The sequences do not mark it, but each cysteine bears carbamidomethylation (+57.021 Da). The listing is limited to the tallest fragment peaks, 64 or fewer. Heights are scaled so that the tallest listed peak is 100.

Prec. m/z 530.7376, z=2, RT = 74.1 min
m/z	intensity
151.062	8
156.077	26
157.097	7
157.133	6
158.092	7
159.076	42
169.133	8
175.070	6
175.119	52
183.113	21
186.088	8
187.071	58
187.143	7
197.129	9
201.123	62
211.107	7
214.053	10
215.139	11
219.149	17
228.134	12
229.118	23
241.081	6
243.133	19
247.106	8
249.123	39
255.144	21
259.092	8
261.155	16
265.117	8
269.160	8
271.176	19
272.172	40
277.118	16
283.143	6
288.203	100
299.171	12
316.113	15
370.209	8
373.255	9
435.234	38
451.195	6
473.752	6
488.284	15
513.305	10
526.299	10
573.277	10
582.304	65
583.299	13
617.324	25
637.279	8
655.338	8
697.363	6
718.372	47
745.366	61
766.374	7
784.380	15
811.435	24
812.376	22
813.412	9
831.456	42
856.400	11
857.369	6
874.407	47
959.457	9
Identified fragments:
- 175.12: y1
- 272.17: y2
- 435.23: y3
- 582.30: y4
- 745.37: y5
- 874.41: y6
- 187.07: b2
- 316.11: b3
- 158.09: y1-NH3
- 255.14: y2-NH3
- 283.14: y4-NH3²⁺
- 856.40: y6-H2O
- 159.08: a2
Sequence: GEEYFYPR 90%
Modified residues: none | Formula: C50H65N11O15 | Theoretical neutral mass: 1059.4662 Da | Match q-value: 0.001 | Peptide ends: one end was not made by the enzyme | Order not shown by the fragments: G1-E2

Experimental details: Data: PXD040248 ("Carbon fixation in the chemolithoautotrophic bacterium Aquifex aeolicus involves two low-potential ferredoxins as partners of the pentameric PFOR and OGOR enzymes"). Sample species: Aquifex aeolicus. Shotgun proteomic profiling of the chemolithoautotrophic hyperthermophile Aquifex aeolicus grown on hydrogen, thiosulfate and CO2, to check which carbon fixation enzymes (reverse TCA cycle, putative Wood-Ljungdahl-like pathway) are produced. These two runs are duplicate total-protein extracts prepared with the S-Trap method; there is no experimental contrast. Protein cleavage by trypsin. Spectra were recorded on Q Exactive using HCD fragmentation.